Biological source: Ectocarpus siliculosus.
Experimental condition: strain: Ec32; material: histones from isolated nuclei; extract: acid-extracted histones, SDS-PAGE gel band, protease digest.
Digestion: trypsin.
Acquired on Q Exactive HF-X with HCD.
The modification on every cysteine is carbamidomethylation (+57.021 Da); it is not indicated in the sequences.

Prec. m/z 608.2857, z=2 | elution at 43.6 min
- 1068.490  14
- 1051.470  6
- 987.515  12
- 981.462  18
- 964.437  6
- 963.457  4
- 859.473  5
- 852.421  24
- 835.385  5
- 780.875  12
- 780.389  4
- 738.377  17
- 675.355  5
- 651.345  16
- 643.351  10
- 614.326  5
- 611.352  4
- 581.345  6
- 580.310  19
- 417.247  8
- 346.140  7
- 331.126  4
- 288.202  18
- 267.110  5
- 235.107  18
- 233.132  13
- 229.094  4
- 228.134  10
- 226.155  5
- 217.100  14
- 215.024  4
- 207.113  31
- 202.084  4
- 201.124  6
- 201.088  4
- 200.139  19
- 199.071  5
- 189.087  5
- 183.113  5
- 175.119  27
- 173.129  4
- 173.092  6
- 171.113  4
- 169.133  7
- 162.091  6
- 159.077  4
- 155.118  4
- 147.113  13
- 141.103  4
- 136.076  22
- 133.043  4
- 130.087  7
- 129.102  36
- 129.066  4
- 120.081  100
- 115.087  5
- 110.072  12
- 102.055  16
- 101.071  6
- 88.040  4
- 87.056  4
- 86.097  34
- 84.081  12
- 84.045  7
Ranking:
1) FSENSAYELR 0.99
PTMs: none | Matched intensity: 61% | Bond coverage: 9 of 9 | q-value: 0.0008 | From protein: Asn/thr-rich large protein family protein (Esi_0024_0055, D8LJ44) | Protein positions: 263-272 | Precursor neutral mass: 1214.557 Da | Peptide ends: one end was not made by the enzyme
Fragment matches:
- 84.045: immonium E-H2O
- 86.097: immonium L/I
- 87.056: immonium N
- 102.055: immonium E
- 120.081: immonium F
- 136.076: immonium Y
- 159.077: int(SA)
- 175.119: y1+
- 202.084: int(NS)
- 207.113: a2+
- 217.100: b2-H2O+
- 235.107: b2+
- 288.202: y2+
- 331.126: int(SEN)
- 346.140: b3-H2O+
- 417.247: y3+
- 580.310: y4+
- 651.345: y5+
- 738.377: y6+
- 835.385: y7-NH3+
- 852.421: y7+
- 963.457: y8-H2O+
- 964.437: y8-NH3+
- 981.462: y8+
- 1051.470: y9-NH3+
- 1068.490: y9+